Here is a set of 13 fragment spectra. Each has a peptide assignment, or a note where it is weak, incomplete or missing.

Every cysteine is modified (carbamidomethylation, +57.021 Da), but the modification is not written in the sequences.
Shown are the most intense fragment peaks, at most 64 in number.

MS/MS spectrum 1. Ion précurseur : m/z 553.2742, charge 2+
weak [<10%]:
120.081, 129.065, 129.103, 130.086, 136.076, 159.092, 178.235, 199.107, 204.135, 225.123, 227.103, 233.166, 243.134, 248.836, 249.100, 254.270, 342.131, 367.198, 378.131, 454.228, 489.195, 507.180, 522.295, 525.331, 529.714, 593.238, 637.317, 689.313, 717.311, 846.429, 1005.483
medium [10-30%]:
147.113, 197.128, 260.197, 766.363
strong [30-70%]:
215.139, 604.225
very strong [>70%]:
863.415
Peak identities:
147.113 y1 +K
260.197 y2 +I
522.295 y4 +FD
637.317 y5 +D
766.363 y6 +E
863.415 y7 +P
243.134 b2 +EI
129.103 y1-H2O
130.086 y1-NH3
225.123 b2-H2O
215.139 a2
199.107 internal-PE-CO
227.103 internal-PE
342.131 internal-PED
378.131 internal-DFD
489.195 internal-PEDF
604.225 internal-PEDFD
717.311 internal-PEDFDI
120.081 imm F
Best hit: EIPEDFDIK, high, 95%
Calculated monoisotopic mass: 1104.5339 Da; Share of listed intensity explained: 83%; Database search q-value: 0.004; Protein's organism: Trichoplusia ni; Residues the ladder does not order: E1-I2, F6-D7

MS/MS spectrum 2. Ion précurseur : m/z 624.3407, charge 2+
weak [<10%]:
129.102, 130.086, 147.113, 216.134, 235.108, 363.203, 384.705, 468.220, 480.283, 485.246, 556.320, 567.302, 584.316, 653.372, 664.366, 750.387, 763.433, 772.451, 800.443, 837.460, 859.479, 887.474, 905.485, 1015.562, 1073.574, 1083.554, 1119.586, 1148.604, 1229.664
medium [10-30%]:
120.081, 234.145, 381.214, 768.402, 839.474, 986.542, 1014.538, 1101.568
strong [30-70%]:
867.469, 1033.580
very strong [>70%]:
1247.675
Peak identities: no ion series assigned
Best hit: none found

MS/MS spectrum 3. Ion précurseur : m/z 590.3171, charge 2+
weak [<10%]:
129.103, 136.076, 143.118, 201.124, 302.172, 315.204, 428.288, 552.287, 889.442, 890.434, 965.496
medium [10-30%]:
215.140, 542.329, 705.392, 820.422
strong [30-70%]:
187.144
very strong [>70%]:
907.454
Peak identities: no ion series assigned
Best hit: no peptide assigned

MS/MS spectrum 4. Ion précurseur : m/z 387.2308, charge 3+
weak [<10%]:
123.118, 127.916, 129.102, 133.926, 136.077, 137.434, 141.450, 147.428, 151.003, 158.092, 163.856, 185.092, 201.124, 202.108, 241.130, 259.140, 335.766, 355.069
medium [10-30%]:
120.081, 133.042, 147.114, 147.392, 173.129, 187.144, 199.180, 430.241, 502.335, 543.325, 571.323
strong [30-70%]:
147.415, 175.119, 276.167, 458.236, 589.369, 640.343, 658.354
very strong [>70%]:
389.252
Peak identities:
175.119 y1 +R
276.167 y2 +T
389.252 y3 +L
502.335 y4 +L
589.369 y5 +S
458.236 b4
571.323 b5 +L
658.354 b6 +S
158.092 y1-NH3
259.140 y2-NH3
241.130 b2-NH3
640.343 b6-H2O
430.241 a4
543.325 a5
173.129 internal-LS-CO
201.124 internal-LS
Best hit: TREALSLLTR, very high, 98%
Calculated monoisotopic mass: 1158.6721 Da; Share of listed intensity explained: 73%; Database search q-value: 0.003; Residues the ladder does not order: T1-A4

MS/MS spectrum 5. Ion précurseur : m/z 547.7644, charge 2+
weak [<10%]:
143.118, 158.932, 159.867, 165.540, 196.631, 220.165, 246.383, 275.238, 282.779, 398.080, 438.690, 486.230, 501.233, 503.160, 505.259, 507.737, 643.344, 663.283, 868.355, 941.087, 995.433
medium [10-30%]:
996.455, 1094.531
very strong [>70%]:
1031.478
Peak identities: no ion series assigned
Best hit: unknown

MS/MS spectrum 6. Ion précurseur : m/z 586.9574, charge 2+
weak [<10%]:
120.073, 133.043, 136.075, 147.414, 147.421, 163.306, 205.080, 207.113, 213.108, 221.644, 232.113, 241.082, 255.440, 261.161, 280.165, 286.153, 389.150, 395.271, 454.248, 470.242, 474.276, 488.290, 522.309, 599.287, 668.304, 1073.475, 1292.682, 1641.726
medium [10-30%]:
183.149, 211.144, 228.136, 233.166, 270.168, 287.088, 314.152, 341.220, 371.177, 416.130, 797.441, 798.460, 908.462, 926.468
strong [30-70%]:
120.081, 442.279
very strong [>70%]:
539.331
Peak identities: no ion series assigned
Best hit: unassigned

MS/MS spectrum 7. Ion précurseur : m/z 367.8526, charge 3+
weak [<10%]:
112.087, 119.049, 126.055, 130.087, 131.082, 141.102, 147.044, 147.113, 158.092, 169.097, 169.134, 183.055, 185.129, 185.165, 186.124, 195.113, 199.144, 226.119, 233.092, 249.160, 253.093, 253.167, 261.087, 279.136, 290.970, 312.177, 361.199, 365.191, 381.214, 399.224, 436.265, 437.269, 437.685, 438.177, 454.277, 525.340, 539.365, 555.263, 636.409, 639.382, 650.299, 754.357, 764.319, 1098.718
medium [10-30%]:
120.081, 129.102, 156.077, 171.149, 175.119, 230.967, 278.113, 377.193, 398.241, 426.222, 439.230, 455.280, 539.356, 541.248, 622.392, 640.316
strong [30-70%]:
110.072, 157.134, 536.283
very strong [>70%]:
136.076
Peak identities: no ion series assigned
Best hit: none found

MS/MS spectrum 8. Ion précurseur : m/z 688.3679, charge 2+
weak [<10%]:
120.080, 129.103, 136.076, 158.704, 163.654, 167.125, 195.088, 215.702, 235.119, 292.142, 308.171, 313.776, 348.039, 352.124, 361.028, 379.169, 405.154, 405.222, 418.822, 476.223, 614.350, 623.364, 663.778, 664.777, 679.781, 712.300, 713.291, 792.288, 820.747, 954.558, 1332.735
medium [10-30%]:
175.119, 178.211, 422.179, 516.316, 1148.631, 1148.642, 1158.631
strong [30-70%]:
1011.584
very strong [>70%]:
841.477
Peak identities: no ion series assigned
Best hit: unknown

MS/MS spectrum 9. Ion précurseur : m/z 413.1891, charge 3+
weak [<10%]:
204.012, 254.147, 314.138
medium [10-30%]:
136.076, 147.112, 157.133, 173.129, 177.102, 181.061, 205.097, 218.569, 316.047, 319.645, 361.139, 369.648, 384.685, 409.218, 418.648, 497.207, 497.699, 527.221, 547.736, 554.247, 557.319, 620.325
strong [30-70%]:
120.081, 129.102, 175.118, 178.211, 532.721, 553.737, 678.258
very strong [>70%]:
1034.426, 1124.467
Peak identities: no ion series assigned
Best hit: unidentified

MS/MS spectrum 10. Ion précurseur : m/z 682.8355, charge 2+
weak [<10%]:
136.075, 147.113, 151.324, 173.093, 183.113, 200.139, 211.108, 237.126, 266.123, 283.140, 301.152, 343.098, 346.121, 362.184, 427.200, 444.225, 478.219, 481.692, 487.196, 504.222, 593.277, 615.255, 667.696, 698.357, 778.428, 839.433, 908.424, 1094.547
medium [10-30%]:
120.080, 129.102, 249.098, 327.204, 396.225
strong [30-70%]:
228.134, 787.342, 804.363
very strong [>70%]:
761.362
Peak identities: no ion series assigned
Best hit: no reliable match

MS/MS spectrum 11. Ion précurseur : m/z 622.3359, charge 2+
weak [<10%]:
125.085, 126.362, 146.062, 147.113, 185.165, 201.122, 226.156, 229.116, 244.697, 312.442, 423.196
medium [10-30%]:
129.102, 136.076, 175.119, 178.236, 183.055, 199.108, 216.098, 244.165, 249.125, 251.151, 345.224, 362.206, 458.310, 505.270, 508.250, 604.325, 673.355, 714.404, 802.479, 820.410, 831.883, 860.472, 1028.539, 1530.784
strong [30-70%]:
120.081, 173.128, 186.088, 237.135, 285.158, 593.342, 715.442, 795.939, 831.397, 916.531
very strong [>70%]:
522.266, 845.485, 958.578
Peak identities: no ion series assigned
Best hit: unknown

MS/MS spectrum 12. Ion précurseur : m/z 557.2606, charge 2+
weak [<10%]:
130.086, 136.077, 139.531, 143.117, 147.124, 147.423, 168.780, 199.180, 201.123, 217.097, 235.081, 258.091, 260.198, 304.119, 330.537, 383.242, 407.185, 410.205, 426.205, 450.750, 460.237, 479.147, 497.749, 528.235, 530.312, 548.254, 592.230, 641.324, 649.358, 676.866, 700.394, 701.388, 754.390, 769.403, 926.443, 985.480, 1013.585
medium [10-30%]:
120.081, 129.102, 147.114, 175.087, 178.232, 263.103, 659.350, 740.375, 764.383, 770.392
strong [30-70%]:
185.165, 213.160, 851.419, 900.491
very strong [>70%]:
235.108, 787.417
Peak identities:
147.114 y1 +K
260.198 y2 +L
649.358 y5 +M(ox)EI
764.383 y6 +D
851.419 y7 +S
263.103 b2 +DF
129.102 y1-H2O
130.086 y1-NH3
700.394 y6-CH4SO
787.417 y7-CH4SO
235.108 a2
548.254 precursor-H2O++
479.147 internal-SDM(ox)E
120.081 imm F
Best hit: DFSDM(ox)EILK, high, 85%
Calculated monoisotopic mass: 1112.5060 Da; Share of listed intensity explained: 54%; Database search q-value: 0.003; Protein's organism: Trichoplusia ni; Residues the ladder does not order: D1-F2, M5-I7

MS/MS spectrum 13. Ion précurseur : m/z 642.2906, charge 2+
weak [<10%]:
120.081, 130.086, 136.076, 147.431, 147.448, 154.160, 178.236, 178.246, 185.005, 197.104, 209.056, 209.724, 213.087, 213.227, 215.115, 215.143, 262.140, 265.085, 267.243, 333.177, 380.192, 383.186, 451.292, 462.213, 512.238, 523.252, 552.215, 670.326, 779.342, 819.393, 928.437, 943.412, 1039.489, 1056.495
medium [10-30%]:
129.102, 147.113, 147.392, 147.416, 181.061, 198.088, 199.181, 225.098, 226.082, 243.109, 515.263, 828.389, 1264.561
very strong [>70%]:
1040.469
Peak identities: no ion series assigned
Best hit: no confident match

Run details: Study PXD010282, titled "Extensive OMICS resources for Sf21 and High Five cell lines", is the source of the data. Species in the dataset: Spodoptera frugiperda and Trichoplusia ni. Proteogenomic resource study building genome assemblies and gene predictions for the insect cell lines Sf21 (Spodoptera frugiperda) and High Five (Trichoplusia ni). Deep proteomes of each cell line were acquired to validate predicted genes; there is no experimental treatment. Proteolytic enzyme: trypsin. Processing: isotope clusters collapsed and converted to charge 1; other peaks left as measured.